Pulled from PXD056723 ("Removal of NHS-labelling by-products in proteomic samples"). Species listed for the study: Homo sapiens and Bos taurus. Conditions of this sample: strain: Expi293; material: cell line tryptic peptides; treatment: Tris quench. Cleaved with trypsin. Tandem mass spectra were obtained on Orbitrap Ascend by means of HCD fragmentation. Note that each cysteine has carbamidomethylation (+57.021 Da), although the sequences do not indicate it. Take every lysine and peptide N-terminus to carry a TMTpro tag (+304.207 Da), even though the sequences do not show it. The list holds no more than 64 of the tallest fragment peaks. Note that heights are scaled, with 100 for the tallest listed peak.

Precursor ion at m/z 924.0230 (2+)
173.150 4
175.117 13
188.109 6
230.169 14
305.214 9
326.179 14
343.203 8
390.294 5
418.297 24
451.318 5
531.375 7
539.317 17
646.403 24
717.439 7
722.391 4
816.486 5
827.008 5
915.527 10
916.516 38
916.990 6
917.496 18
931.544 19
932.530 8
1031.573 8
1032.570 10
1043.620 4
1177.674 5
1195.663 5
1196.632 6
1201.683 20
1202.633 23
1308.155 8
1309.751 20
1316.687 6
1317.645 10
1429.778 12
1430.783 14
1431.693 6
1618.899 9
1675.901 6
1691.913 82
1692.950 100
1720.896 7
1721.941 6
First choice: LLDAVDTYIPVPAR, probability 0.99
Modifications: only the fixed ones
Mass error: -11.4 ppm
Cleavages seen: 10 of 13
Residues whose order the peaks leave open: V5-D6, P10-V11, P12-A13
Fragment assignments: 175.117: y1 +R, 343.203: y3 +PA, 539.317: y5 +PV, 916.516: y8 +TYI, 1316.687: y12, 1429.778: y13 +L, 418.297: b1 +L, 531.375: b2 +L, 646.403: b3 +D, 717.439: b4 +A, 931.544: b6 +VD, 1032.570: b7 +T, 1195.663: b8 +Y, 326.179: y3-NH3, 390.294: a1, 915.527: p-NH3 2+, 305.214: intact tag, 1430.783: y13 isotope